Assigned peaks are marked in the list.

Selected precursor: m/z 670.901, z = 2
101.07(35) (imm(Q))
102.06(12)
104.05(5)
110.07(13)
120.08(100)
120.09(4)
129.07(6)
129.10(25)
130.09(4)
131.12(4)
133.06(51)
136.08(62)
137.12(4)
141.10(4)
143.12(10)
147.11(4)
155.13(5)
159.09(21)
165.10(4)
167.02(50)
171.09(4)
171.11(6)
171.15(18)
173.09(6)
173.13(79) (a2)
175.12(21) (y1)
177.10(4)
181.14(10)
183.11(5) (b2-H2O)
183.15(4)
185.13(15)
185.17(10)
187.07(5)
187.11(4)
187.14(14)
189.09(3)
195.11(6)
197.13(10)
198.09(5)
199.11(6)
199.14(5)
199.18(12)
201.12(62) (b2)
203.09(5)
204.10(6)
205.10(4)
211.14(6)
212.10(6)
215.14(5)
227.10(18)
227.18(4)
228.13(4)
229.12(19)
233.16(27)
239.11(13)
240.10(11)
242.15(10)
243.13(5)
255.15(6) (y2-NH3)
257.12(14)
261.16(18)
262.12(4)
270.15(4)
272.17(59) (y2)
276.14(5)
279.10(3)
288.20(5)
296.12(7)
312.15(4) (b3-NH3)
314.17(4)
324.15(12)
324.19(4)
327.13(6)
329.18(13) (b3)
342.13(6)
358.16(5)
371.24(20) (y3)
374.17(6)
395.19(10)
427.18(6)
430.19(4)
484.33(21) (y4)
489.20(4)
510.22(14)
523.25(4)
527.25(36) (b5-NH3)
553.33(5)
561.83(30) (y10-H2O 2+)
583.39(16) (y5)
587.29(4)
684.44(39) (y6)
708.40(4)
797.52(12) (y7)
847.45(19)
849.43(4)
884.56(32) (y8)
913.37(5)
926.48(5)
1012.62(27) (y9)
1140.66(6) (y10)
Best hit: SIQQSLTVLVPR
Certainty: 99%
Other possibilities: none close
Modified residues: none
Theoretical neutral mass: 1339.7823 Da
Intensity explained: 38%
Cleavages seen: 10 of 11
Measured neutral mass: 1339.787 Da

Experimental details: Sample: Homo sapiens. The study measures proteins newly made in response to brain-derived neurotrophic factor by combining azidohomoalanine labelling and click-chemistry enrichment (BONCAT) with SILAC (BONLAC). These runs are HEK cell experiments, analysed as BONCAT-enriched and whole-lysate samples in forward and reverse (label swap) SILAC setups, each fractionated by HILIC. Conditions of this sample: material: cultured cells; fraction: HILIC fraction 7. Precursor fragmentation: HCD.